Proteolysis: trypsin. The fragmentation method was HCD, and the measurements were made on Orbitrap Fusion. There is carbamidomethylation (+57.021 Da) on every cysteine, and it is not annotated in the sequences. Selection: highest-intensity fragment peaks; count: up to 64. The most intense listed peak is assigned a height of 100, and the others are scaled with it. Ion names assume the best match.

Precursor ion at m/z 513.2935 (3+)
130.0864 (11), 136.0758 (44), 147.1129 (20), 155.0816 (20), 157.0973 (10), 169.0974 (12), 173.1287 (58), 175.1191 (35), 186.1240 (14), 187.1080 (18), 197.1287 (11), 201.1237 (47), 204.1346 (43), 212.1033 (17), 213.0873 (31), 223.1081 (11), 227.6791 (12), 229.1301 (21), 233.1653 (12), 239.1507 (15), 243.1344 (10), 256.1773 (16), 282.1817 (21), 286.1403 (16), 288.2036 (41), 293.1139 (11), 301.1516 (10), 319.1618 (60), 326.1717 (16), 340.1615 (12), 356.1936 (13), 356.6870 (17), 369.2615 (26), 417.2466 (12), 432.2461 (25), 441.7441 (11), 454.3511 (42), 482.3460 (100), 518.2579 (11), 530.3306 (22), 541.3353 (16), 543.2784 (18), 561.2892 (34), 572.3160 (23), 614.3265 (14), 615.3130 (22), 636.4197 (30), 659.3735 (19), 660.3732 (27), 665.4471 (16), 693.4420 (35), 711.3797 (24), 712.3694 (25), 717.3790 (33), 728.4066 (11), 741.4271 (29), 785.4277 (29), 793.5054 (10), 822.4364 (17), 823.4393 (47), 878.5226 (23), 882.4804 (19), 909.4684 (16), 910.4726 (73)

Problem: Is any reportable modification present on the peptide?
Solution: Yep: deamidation on N13.

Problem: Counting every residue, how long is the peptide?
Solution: It has 15 residues.

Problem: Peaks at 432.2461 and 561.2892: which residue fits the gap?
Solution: gap=129.0431; residue=glutamate (E); residue mass=129.0426

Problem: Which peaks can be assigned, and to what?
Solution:
* 482.3460 = b4
* 319.1618 = y3
* 204.1346 = y2
* 454.3511 = a4
* 693.4420 = b7
* 561.2892 = y5
* 717.3790 = y7
* 636.4197 = b6
* 369.2615 = b3
* 432.2461 = y4
* 878.5226 = b9
* 147.1129 = y1
* 187.1080 = y2-NH3
* 543.2784 = y5-H2O
* 212.1033 = PGG internal
* 256.1773 = b2
* 665.4471 = a7
* 286.1403 = GVE internal
* 239.1507 = b2-NH3
* 186.1240 = y2-H2O
* 233.1653 = b4-NH3 2+
* 340.1615 = PGGQ internal
* 130.0864 = y1-NH3
* 301.1516 = y3-H2O

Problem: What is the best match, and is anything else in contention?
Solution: VRLIPGGQGVEIN[+0.9840]GK
Confidence: 0.99

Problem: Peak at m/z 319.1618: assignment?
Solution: You are looking at y3 at m/z 319.1618, which corresponds to the last 3 residues (NGK), charge 1+.

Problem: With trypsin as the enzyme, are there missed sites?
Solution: The peptide has 1, after R2.

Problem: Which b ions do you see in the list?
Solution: b2, b3, b4, b6, b7 and b9.

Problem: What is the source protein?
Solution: Small ribosomal subunit protein uS9 (rpsI, Q8RGG8), residues 21 to 35.